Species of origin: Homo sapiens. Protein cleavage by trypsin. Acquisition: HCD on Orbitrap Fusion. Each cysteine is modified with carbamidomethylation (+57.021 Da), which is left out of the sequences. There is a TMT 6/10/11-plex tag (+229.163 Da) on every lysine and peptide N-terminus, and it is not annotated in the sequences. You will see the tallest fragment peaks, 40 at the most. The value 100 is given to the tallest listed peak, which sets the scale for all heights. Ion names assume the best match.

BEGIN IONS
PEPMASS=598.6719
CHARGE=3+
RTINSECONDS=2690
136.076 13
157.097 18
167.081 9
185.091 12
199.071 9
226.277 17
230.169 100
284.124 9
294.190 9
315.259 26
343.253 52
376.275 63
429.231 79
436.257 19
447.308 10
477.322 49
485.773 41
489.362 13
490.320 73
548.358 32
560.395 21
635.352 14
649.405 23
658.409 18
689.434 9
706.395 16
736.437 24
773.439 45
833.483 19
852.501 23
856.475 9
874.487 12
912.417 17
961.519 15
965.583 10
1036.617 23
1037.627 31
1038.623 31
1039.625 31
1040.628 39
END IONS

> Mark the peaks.
- 376.275: y1
- 477.322: y2
- 548.358: y3
- 649.405: y4
- 736.437: y5
- 833.483: y6
- 343.253: b1
- 490.320: b2
- 658.409: b4
- 773.439: b5
- 874.487: b6
- 961.519: b7
- 856.475: b6-H2O
- 315.259: a1
- 157.097: internal SP-CO
- 167.081: internal SP-H2O
- 185.091: internal SP
- 284.124: internal PAD
- 230.169: whole tag

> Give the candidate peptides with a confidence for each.
LFPADTSPSTATK - very high, 99%